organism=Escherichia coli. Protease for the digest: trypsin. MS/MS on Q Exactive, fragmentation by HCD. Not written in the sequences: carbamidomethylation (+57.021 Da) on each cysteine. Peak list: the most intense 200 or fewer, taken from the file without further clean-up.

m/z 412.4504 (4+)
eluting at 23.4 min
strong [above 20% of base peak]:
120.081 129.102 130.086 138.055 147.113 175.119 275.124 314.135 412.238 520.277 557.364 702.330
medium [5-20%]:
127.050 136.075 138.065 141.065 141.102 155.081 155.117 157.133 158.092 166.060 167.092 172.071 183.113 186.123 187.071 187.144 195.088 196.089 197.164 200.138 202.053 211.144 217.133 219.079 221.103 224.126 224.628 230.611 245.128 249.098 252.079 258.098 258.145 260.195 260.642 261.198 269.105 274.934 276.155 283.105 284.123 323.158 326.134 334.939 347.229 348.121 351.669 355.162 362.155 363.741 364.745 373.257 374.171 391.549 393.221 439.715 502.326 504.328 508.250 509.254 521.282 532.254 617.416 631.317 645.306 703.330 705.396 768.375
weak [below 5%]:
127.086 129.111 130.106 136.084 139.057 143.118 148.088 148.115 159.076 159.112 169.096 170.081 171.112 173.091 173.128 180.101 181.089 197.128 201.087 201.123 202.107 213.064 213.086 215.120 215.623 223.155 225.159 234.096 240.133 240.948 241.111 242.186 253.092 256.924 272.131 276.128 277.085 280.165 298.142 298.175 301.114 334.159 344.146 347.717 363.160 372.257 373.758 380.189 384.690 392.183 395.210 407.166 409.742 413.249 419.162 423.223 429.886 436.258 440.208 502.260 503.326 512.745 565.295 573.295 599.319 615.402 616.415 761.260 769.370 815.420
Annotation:
m/z 120.081: imm F
m/z 129.111: imm R
m/z 138.065: b2++
m/z 158.092: y1-NH3
m/z 175.119: y1
m/z 221.103: b6+++
m/z 275.124: b2
m/z 276.128: b2 M+1
m/z 323.158: y5++
m/z 334.159: a3
m/z 344.146: b3-H2O
m/z 351.669: y6++
m/z 362.155: b3
m/z 363.160: b3 M+1
m/z 393.221: y3
m/z 508.250: y4
m/z 509.254: y4 M+1
m/z 532.254: b5
m/z 645.306: y5
m/z 702.330: y6
m/z 703.330: y6 M+1
m/z 815.420: y7
What it could be:
1. HHSLGEGNIGHDAFR [firm]
Modifications: none
Chemical formula: C70H103N25O22
Calculated mass: 1645.7710 Da
Share of listed intensity explained: 19%
Bonds covered: 10 of 14
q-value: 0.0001
Protein's organism: Escherichia coli
Observed mass: 1645.772 Da
Order not fixed by the main ion series: L4-G5, G7-N8, A13-F14